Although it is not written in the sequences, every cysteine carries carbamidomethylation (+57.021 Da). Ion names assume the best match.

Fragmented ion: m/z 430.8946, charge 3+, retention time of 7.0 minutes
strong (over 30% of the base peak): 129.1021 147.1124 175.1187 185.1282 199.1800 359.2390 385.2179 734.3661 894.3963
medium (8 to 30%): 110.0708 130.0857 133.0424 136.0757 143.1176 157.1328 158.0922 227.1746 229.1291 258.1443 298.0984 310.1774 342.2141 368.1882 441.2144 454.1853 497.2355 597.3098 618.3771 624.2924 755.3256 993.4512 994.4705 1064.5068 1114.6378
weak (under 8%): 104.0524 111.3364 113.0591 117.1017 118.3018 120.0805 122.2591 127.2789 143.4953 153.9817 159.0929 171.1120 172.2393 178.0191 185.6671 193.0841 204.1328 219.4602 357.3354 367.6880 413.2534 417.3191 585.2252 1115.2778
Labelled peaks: 147.1124 = y1 | 310.1774 = y2 | 441.2144 = y3 | 597.3098 = y5 | 734.3661 = y6 | 367.6880 = y6++ | 894.3963 = y7 | 993.4512 = y8 | 497.2355 = y8++ | 1064.5068 = y9 | 227.1746 = b2 | 129.1021 = y1-H2O | 130.0857 = y1-NH3 | 199.1800 = a2 | 454.1853 = int(VCHG) | 104.0524 = imm. M | 110.0708 = imm. H | 133.0424 = imm. C(cam) | 136.0757 = imm. Y
ID: ILAVCHGVMYK [secure]
Modified residues: only the fixed ones | Monoisotopic mass: 1289.6624 Da | Error: -0.4 ppm | Order taken from the database: G7-V8

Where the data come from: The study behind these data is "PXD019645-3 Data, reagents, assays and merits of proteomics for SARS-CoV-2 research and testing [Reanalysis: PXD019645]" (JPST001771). Recorded for this sample: material: cells. The protease here was trypsin. The experiment used Orbitrap Fusion Lumos as its mass spectrometer.